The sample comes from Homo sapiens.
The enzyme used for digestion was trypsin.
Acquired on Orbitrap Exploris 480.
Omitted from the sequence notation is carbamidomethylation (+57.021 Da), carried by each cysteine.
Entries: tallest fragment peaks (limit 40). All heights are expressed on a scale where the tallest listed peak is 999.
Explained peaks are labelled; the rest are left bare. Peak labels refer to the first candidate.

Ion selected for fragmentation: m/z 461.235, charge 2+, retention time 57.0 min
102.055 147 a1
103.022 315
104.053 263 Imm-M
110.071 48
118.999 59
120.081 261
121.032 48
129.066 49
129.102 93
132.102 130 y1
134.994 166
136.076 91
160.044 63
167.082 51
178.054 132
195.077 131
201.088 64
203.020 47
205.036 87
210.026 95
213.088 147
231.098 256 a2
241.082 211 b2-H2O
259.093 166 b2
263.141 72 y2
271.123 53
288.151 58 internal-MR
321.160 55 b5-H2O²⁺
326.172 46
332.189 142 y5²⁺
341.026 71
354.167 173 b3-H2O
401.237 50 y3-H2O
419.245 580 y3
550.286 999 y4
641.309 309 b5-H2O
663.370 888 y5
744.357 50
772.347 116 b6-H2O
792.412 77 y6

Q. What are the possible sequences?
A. EELMRML
Confidence: confident, 99%

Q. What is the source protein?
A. ADP-ribosylation factor 1 (ARF1, P84077), residues 105 to 111; it is shared, with other genes numbering 1.